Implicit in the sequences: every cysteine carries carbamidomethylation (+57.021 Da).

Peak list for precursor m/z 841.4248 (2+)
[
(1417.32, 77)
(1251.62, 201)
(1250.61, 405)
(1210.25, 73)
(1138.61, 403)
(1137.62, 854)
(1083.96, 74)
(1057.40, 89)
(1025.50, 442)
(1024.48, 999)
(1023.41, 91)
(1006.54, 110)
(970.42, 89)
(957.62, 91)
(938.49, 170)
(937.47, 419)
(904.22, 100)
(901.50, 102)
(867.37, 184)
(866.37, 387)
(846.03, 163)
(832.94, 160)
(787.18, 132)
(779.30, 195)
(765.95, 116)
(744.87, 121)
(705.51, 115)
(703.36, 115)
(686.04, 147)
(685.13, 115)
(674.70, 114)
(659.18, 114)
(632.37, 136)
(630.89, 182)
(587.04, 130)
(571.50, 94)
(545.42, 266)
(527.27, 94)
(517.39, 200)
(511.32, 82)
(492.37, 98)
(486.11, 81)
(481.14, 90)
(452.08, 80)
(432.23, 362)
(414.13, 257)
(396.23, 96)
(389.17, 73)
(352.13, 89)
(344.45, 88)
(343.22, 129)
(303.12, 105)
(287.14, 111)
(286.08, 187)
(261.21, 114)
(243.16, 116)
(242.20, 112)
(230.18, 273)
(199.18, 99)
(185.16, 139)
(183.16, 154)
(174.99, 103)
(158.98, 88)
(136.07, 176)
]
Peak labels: y_3 +TIR 389.17; y_4 +Q 517.39; y_5 +D 632.37; y_6 +F 779.30; y_7 +S 866.37; y_8 +A 937.47; y_9 +S 1024.48; y_10 +L 1137.62; y_11 +I 1250.61; b_4 432.23; b_5 +I 545.42; y_9-H2O 1006.54; b_2-H2O 185.16; b_3-H2O 286.08; b_4-H2O 414.13; b_5-H2O 527.27; y_1 or a_2 174.99; y_7 isotope 867.37; y_8 isotope 938.49; y_9 isotope 1025.50; y_10 isotope 1138.61; y_11 isotope 1251.62
Matches:
  DSTQILSASFDQTIR	0.99
Elemental formula: C71H116N20O27
Intensity explained: 58%
Backbone bonds with an ion: 9 of 14
From protein: WD40 repeat-containing protein SMU1 (smu1, Q7ZVA0)
Location: 318-332
Species: Danio rerio

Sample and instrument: The origin of the sample is Danio rerio. Recorded for this sample: material: extracellular vesicles. Proteolysis was carried out with trypsin. Fragment spectra were generated by HCD and measured on LTQ Orbitrap. Low-resolution MS/MS; allow 0.5 m/z on fragment masses.